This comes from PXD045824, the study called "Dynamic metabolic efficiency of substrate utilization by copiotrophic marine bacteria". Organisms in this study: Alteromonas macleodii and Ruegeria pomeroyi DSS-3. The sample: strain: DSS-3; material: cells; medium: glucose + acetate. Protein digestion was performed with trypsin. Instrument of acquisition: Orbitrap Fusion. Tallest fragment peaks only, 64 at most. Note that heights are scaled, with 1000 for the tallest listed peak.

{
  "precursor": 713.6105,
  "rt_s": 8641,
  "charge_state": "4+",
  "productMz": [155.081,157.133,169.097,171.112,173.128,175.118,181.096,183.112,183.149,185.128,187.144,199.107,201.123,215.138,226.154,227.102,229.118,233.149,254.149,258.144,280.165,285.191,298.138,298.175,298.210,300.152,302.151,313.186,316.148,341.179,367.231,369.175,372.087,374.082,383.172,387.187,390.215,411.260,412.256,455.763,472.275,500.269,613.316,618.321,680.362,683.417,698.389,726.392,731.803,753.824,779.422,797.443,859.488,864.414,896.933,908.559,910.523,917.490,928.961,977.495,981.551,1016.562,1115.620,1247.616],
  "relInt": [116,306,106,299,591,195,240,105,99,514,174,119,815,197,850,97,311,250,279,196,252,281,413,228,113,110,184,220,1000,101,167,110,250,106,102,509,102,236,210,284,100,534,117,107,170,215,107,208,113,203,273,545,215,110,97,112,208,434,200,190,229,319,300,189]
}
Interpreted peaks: 157.133 [a2+] | 175.118 [y1+] | 185.128 [b2+] | 390.215 [y4+] | 412.256 [b5+] | 1247.616 [y26-NH3++]
ID: ALGVADDAPHVNPNGGAIAIGHPLGM[Oxidation]SGAR
Certainty: 60%
Could also be: nothing close